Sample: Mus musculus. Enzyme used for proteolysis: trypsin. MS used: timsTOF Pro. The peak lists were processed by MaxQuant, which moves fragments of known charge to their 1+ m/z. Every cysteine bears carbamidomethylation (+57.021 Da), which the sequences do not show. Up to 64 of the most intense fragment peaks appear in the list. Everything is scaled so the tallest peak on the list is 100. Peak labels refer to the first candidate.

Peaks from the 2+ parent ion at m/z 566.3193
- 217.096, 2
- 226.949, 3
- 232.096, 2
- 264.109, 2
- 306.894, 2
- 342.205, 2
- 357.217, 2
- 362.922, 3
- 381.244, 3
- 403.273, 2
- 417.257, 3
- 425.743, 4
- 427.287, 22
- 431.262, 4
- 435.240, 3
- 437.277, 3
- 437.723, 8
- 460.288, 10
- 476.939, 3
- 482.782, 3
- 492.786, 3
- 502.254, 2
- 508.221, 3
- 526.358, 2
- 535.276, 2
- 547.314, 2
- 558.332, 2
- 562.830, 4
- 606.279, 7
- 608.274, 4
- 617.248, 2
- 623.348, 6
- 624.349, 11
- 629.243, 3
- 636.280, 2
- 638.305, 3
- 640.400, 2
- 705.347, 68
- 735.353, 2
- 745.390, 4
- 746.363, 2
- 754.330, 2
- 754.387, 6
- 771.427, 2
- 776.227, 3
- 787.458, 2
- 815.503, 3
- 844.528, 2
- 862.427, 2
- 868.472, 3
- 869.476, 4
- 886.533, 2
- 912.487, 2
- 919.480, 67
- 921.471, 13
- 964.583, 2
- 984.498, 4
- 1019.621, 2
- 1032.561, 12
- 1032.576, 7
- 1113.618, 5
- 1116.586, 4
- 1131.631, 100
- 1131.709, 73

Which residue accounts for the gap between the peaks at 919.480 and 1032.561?
The interval measures 113.081 and matches leucine or isoleucine (L/I), residue mass 113.084.

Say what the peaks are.
y4+ (606.279), y5+ (705.347), y6+ (919.480), y7+ (1032.561), b3+ (427.287), b4+ (526.358), b5+ (640.400), p+ (1131.631)

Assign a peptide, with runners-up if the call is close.
VLK(+86.04)VNMWR 0.90